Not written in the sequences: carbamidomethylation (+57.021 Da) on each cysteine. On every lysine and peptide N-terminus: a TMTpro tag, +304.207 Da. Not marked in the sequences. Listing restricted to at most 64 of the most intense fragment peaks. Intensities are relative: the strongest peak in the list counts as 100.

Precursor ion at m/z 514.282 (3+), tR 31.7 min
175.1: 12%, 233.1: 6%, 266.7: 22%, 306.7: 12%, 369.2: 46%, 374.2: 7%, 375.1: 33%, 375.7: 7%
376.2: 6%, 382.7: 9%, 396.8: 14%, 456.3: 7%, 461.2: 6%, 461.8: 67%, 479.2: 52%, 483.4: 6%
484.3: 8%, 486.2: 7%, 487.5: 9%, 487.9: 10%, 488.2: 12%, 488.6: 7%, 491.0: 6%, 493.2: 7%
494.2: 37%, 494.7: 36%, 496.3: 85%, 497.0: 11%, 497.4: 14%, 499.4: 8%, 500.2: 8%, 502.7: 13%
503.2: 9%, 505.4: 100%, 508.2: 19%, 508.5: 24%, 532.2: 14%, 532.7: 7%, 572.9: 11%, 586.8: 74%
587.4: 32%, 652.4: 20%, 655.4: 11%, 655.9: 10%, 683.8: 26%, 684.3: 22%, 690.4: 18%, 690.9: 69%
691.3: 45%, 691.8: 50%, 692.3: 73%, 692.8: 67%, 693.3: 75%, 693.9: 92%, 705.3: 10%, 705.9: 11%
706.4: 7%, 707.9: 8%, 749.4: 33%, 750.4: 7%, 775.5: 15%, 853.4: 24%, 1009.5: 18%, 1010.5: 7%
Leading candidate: ARPYPPGEHGR - 99%
PTMs: only the fixed ones | Molecular formula: C62[13C]7H106N20[15N]2O18 | Explained intensity: 32% | Bonds covered: 7 of 10 | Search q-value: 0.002 | Source protein: Small ribosomal subunit protein uS4 (rpsD, A0A291Q476) | Residues: 29-39 | Taxon: Streptomyces formicae | Precursor neutral mass: 1539.824 Da | Peptide ends: one end was not made by the enzyme | Stretches of unproven order: A1-R2, P3-Y4, G7-E8
Interpreted peaks: y9^2 = 505.4, b8^2 = 586.8, y3 = 369.2, b6^2 = 494.2, y7^2 = 375.1, y7 = 749.4, b10^2 = 683.8, precursor-H2O^3 = 508.5, b2^2 = 266.7, y6 = 652.4, y9 = 1009.5, b4-NH3 = 775.5, b2 = 532.2, b4^2 = 396.8, y1 = 175.1, b9^2 = 655.4, y7+i = 750.4, y9+i = 1010.5

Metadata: The sample analysed here came from Streptomyces formicae. Conditions of this sample: material: whole-cell biomass; medium: SFM agar; time: 5 days growth. The proteins were cleaved with trypsin. Acquisition: CID on Orbitrap Eclipse. Fragment masses are of low resolution, good to about 0.5 m/z.